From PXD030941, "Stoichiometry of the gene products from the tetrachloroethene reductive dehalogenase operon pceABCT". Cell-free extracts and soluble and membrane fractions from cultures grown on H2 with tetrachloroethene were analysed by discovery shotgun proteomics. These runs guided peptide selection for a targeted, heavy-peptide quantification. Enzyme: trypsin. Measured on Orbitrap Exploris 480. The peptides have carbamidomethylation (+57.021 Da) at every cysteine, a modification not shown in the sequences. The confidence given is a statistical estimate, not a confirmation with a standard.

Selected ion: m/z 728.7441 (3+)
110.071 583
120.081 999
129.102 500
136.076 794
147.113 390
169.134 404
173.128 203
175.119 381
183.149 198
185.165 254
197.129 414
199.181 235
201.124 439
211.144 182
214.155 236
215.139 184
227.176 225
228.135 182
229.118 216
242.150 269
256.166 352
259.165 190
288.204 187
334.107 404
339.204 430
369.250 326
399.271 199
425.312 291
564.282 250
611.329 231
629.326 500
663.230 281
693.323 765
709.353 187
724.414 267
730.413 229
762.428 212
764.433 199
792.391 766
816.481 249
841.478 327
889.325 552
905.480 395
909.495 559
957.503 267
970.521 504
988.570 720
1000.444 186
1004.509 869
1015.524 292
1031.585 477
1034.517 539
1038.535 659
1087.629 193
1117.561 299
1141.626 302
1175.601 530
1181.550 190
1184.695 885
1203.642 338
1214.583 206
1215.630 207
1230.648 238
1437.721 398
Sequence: AAILGGLDTSTPVTANESLILK, 90%
Elemental formula: C96H166N24O33; Theoretical neutral mass: 2183.2049 Da; Explained intensity: 15%; Cleavages seen: 7 of 21; Observed mass: 2183.210 Da; Residues whose order the peaks leave open: A1-I3, G5-T11, T14-A15, N16-L21
What each peak is: 129.102 -> y1-H2O; 147.113 -> y1; 256.166 -> b3; 369.250 -> b4; 816.481 -> y7; 988.570 -> y9; 1087.629 -> y10; 1184.695 -> y11